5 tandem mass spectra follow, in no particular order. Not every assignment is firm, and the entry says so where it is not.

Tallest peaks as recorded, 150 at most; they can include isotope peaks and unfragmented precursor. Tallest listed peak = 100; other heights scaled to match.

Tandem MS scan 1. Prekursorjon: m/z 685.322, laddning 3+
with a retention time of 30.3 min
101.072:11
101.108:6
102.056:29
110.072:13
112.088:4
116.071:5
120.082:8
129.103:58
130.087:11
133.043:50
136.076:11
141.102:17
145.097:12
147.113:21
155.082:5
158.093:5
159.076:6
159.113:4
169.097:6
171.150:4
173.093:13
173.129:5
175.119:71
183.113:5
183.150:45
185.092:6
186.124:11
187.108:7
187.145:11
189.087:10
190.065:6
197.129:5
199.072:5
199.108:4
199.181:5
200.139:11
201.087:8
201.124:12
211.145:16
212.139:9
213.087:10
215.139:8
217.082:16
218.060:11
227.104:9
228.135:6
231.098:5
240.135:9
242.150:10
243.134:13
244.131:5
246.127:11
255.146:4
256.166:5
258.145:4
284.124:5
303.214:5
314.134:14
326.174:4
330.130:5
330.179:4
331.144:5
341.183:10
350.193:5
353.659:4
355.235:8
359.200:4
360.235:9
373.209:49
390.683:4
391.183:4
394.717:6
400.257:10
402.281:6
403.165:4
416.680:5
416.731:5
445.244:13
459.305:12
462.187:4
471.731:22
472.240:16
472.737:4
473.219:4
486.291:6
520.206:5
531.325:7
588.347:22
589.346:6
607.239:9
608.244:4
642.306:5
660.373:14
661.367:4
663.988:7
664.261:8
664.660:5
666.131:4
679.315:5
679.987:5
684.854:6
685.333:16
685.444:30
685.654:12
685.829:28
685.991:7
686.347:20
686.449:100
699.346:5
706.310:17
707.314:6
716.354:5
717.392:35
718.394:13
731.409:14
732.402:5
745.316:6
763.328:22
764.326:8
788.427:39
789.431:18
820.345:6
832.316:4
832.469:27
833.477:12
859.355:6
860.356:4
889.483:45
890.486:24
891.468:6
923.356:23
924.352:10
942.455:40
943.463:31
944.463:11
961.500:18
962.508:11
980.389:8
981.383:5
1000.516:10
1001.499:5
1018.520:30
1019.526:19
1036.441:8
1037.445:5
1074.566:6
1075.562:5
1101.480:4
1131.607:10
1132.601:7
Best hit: KM(+15.99)EDSVGC(+57.02)LETAEEVK(+57.02)R
Assignment confidence: tentative
Also possible: KM(+15.99)EDSVGC(+57.02)LETAEE(+57.02)VKR [doubtful]; KM(+15.99)EDSVGC(+57.02)LETAE(+57.02)EVKR [doubtful]
Localization is not certain.
Observed mass: 2052.944 Da
Peak identities for the first candidate: 101.108 a1, 102.056 imm E, 112.088 imm R-NH3, 133.043 imm C(cam), 158.093 y1-NH3, 175.119 y1, 212.139 b2-CH4SO, 244.131 SVG internal, 330.130 AEE internal, 331.144 GC(+57.02)L internal, 341.183 b3-CH4SO, 350.193 y5-H2O(2+), 353.659 b6(2+), 359.200 y5(2+), 360.235 y2, 394.717 y6(2+), 403.165 C(+57.02)LE internal, 445.244 y7(2+), 459.305 y3, 462.187 b8(2+), 520.206 b4, 588.347 y4, 589.346 y4 isotope, 607.239 b5, 608.244 b5 isotope, 642.306 b6-CH4SO, 663.988 precursor-CH4SO(3+), 679.315 precursor-H2O(3+), 706.310 b6, 707.314 b6 isotope, 717.392 y5, 718.394 y5 isotope, 745.316 b7-H2O, 763.328 b7, 764.326 b7 isotope, 788.427 y6, 789.431 y6 isotope, 889.483 y7, 890.486 y7 isotope, 923.356 b8, 924.352 b8 isotope, 1000.516 y8-H2O, 1001.499 y8-NH3, 1018.520 y8, 1019.526 y8 isotope, 1036.441 b9, 1037.445 b9 isotope, 1131.607 y9, 1132.601 y9 isotope

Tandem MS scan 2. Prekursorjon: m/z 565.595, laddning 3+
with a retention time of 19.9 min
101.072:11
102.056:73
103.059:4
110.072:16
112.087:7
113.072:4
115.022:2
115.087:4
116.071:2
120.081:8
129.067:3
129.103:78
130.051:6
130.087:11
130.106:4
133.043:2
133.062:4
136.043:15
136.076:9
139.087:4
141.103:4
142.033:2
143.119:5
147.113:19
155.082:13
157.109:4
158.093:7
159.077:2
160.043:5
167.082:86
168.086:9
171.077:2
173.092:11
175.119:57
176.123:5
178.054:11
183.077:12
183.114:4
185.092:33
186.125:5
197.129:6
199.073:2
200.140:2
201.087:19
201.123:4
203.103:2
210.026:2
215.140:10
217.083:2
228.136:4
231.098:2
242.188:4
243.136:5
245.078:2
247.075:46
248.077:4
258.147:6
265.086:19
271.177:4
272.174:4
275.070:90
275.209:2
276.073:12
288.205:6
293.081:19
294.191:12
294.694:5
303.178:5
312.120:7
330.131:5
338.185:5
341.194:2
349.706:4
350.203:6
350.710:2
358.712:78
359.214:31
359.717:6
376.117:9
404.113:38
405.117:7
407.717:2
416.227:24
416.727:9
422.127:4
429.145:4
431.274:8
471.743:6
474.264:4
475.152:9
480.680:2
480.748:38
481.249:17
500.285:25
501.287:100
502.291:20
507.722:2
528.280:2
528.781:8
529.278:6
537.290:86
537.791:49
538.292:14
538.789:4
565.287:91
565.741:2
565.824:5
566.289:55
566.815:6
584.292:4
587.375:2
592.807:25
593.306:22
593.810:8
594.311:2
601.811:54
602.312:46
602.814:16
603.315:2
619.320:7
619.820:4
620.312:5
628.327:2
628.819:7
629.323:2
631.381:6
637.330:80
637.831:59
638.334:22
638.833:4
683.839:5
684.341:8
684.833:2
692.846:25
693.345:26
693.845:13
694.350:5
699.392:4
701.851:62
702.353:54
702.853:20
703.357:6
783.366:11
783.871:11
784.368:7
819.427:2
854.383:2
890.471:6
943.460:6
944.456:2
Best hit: EM(+31.99)EAELEDERKQR
Assignment confidence: fairly confident
Also possible: none in contention
Modifications: dioxidation on M2
Chemical formula: C66H111N21O29S
Explained intensity: 63%
From protein: Myosin-9 (MYH9, P35579)
Observed mass: 1693.763 Da
Stretches of unproven order: none
Peak identities: 101.072 imm Q, 102.056 a1, 103.059 a1 isotope, 112.087 imm R-NH3, 157.109 y1-H2O, 158.093 y1-NH3, 173.092 EA-CO internal, 175.119 y1, 176.123 y1 isotope, 183.077 EA-H2O internal, 201.087 EA internal, 215.140 EL-CO internal, 217.083 ED-CO internal, 243.136 EL internal, 245.078 ED internal, 265.086 a2, 275.070 b2-H2O, 276.073 b2-H2O isotope, 293.081 b2, 294.191 y4(2+), 294.694 y4(2+) isotope, 303.178 y2, 312.120 EAE-H2O internal, 330.131 EAE internal, 349.706 y5-H2O(2+), 350.203 y5-NH3(2+), 358.712 y5(2+), 359.214 y5(2+) isotope, 359.717 y5(2+) 2nd isotope, 404.113 b3-H2O, 405.117 b3-H2O isotope, 407.717 y6-NH3(2+), 416.227 y6(2+), 416.727 y6(2+) isotope, 422.127 b3, 431.274 y3, 471.743 y7-H2O(2+), 475.152 b4-H2O, 480.748 y7(2+), 481.249 y7(2+) isotope, 528.280 y8-H2O(2+), 528.781 y8-NH3(2+), 529.278 DERK internal, 537.290 y8(2+), 537.791 y8(2+) isotope, 538.292 y8(2+) 2nd isotope, 538.789 y8(2+) 3rd isotope, 587.375 y4, 592.807 y9-H2O(2+), 593.306 y9-H2O(2+) isotope, 593.810 y9-H2O(2+) 2nd isotope, 594.311 y9-H2O(2+) 3rd isotope, 601.811 y9(2+), 602.312 y9(2+) isotope, 602.814 y9(2+) 2nd isotope, 603.315 y9(2+) 3rd isotope, 628.327 y10-H2O(2+), 628.819 y10-NH3(2+), 629.323 y10-NH3(2+) isotope, 637.330 y10(2+), 637.831 y10(2+) isotope, 638.334 y10(2+) 2nd isotope, 638.833 y10(2+) 3rd isotope, 692.846 y11-H2O(2+), 693.345 y11-NH3(2+), 693.845 y11-NH3(2+) isotope, 694.350 y11-NH3(2+) 2nd isotope, 699.392 y5-NH3, 701.851 y11(2+), 702.353 y11(2+) isotope, 702.853 y11(2+) 2nd isotope, 703.357 y11(2+) 3rd isotope, 783.366 y12(2+), 783.871 y12(2+) isotope, 784.368 y12(2+) 2nd isotope, 943.460 y7-NH3, 944.456 y7-NH3 isotope

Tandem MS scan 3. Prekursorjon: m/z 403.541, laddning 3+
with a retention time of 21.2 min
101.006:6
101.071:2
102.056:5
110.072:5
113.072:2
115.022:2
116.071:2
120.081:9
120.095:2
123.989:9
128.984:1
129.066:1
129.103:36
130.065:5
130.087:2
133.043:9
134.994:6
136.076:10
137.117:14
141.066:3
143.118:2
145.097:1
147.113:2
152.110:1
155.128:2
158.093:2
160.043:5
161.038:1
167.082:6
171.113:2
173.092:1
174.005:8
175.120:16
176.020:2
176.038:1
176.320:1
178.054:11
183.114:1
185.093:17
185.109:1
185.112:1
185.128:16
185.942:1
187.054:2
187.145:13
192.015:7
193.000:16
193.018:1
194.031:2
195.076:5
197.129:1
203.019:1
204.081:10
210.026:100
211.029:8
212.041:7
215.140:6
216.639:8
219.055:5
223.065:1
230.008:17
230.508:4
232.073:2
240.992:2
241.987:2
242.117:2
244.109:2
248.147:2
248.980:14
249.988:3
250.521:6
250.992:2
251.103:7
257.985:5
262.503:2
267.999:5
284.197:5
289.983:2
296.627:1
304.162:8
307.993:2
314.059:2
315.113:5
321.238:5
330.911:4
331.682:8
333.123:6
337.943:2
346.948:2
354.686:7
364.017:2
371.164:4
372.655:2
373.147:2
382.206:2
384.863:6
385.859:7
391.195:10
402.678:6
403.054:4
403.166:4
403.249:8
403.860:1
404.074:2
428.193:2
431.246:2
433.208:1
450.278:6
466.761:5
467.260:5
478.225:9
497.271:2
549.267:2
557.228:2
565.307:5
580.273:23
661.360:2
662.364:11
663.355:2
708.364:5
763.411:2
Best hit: C(+57.02)ATITPDEK(+8.01)R(+10.01)
Assignment confidence: fairly confident
Also possible: none in contention
Modifications: carbamidomethylation on C1, a heavy SILAC label on K9 and a heavy SILAC label on R10
Chemical formula: C36[13C]12H83N9[15N]6O18S
Explained intensity: 14%
From protein: Isocitrate dehydrogenase [NADP] cytoplasmic (IDH1, O75874)
Observed mass: 1207.601 Da
Stretches of unproven order: C1-A2
Peak identities: 102.056 imm E, 133.043 a1, 185.128 y1, 204.081 a2, 216.639 y3-H2O(2+), 232.073 b2, 315.113 b3-H2O, 321.238 y2, 331.682 y5(2+), 333.123 b3, 382.206 y6(2+), 428.193 b4-H2O, 450.278 y3, 565.307 y4, 662.364 y5, 763.411 y6

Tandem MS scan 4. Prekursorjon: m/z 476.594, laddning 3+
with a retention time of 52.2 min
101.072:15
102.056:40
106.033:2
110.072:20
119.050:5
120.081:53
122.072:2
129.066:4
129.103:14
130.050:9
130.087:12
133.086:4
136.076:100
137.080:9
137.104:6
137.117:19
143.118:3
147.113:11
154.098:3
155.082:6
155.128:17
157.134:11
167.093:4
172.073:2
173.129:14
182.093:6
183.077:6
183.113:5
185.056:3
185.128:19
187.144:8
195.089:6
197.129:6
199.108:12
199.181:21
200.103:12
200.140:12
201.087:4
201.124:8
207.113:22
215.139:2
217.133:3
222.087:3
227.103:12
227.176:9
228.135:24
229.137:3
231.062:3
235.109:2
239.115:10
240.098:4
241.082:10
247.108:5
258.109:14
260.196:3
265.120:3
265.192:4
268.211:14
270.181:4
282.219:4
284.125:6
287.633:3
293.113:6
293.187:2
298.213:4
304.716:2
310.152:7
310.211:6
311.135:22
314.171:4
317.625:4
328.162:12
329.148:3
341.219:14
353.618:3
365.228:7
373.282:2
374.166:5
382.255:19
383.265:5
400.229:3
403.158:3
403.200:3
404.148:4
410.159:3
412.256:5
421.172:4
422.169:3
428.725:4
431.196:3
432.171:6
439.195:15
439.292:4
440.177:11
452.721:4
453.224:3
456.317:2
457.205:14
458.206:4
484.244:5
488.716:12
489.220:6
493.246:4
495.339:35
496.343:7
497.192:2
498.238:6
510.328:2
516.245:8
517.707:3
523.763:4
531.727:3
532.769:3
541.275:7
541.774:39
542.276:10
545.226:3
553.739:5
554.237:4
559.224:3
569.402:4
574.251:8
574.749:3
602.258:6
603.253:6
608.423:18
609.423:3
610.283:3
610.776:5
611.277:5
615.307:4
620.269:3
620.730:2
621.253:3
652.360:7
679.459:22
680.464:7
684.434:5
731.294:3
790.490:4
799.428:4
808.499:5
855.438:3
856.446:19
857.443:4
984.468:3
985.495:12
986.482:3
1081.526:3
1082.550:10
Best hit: QAQEYEALLNIK(+8.01)
Assignment confidence: confident
Also possible: none in contention
Modifications: a heavy SILAC label on K12
Chemical formula: C57[13C]6H102N14[15N]2O21
Explained intensity: 40%
From protein: Keratin, type I cytoskeletal 18 (KRT18, P05783)
Observed mass: 1426.760 Da
Stretches of unproven order: Q1-A2
Peak identities: 101.072 a1, 102.056 imm E, 136.076 imm Y, 137.080 imm Y isotope, 137.117 y1-H2O, 155.128 y1, 182.093 b2-H2O, 183.077 b2-NH3, 200.103 b2, 268.211 y2, 298.213 ALL internal, 304.716 y5(2+), 310.152 b3-H2O, 311.135 b3-NH3, 314.171 EAL internal, 328.162 b3, 329.148 AQE internal, 341.219 LLN internal, 365.228 y3-NH3, 382.255 y3, 412.256 ALLN internal, 421.172 QEY internal, 439.195 b4-H2O, 440.177 b4-NH3, 457.205 b4, 458.206 b4 isotope, 495.339 y4, 496.343 y4 isotope, 602.258 b5-H2O, 608.423 y5, 609.423 y5 isotope, 620.269 b5, 679.459 y6, 680.464 y6 isotope, 731.294 b6-H2O, 790.490 y7-H2O, 808.499 y7

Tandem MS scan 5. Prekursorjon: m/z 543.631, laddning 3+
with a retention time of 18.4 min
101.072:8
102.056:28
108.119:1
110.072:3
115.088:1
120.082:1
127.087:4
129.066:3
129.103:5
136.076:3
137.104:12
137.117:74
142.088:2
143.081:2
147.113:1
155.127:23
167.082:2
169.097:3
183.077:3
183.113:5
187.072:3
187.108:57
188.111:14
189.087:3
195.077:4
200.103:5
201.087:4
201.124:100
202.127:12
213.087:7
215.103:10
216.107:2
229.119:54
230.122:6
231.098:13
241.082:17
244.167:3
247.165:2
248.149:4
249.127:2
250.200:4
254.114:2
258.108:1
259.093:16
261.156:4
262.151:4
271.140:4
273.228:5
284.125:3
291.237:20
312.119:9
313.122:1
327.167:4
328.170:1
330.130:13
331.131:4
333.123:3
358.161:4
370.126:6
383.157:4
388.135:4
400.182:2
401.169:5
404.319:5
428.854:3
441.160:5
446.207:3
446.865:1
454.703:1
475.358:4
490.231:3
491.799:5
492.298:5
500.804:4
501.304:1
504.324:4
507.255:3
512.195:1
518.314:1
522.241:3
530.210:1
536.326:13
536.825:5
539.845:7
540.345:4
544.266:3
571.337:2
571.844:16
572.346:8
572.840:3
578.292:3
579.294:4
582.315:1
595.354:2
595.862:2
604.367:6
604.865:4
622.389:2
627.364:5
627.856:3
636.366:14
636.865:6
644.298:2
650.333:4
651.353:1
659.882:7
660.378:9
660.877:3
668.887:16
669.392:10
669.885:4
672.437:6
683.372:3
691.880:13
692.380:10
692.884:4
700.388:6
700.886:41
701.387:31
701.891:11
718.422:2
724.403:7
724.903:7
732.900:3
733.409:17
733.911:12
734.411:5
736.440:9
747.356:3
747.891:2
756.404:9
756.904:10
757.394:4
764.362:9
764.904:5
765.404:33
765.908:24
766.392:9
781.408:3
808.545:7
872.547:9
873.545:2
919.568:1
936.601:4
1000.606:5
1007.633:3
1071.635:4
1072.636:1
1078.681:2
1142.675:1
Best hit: VEEEAAQK(+8.01)NM(+15.99)ALK(+8.01)K(+8.01)
Assignment confidence: confident
Also possible: none in contention
Modifications: a heavy SILAC label on K8, oxidation on M10, a heavy SILAC label on K13 and a heavy SILAC label on K14
Chemical formula: C49[13C]18H117N13[15N]6O24S
Explained intensity: 72%
From protein: Myosin-9 (MYH9, P35579)
Observed mass: 1627.871 Da
Stretches of unproven order: none
Peak identities: 101.072 imm Q, 102.056 imm E, 115.088 AA-CO internal, 137.117 y1-H2O, 143.081 AA internal, 155.127 y1, 183.077 EA-H2O internal, 200.103 AQ internal, 201.087 EA internal, 201.124 a2, 202.127 a2 isotope, 229.119 b2, 230.122 b2 isotope, 231.098 EE-CO internal, 241.082 EE-H2O internal, 250.200 LK(+8.01) internal, 259.093 EE internal, 271.140 AAQ internal, 273.228 y2-H2O, 291.237 y2, 312.119 EEA-H2O internal, 313.122 EEA-H2O internal isotope, 330.130 EEA internal, 331.131 EEA internal isotope, 333.123 NM(+15.99)A internal, 358.161 b3, 370.126 EEE-H2O internal, 388.135 EEE internal, 400.182 EAAQ internal, 401.169 EEAA internal, 404.319 y3, 446.207 NM(+15.99)AL internal, 475.358 y4, 492.298 y8-NH3(2+), 500.804 y8(2+), 501.304 y8(2+) isotope, 504.324 y9-CH4SO(2+), 536.326 y9(2+), 536.825 y9(2+) isotope, 539.845 y10-CH4SO(2+), 540.345 y10-CH4SO(2+) isotope, 571.844 y10(2+), 572.346 y10(2+) isotope, 604.367 y11-CH4SO(2+), 604.865 y11-CH4SO(2+) isotope, 622.389 y5, 627.364 y11-H2O(2+), 627.856 y11-NH3(2+), 636.366 y11(2+), 636.865 y11(2+) isotope, 668.887 y12-CH4SO(2+), 669.392 y12-CH4SO(2+) isotope, 672.437 y6-CH4SO, 691.880 y12-H2O(2+), 692.380 y12-H2O(2+) isotope, 692.884 y12-H2O(2+) 2nd isotope, 700.886 y12(2+), 701.387 y12(2+) isotope, 701.891 y12(2+) 2nd isotope, 733.409 y13-CH4SO(2+), 733.911 y13-CH4SO(2+) isotope, 734.411 y13-CH4SO(2+) 2nd isotope, 736.440 y6, 756.404 y13-H2O(2+), 756.904 y13-H2O(2+) isotope, 765.404 y13(2+), 765.908 y13(2+) isotope, 808.545 y7-CH4SO, 872.547 y7, 873.545 y7 isotope, 936.601 y8-CH4SO, 1000.606 y8, 1071.635 y9, 1072.636 y9 isotope, 1078.681 y10-CH4SO, 1142.675 y10

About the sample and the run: The sample: organism: Homo sapiens; hepatitis C virus; strain: Huh7.5; material: cell lysate streptavidin pull-down; extract: biotinylated proteins, streptavidin enrichment, in-gel trypsin digest. The digestion used trypsin. Which instrument and fragmentation? Q Exactive and HCD.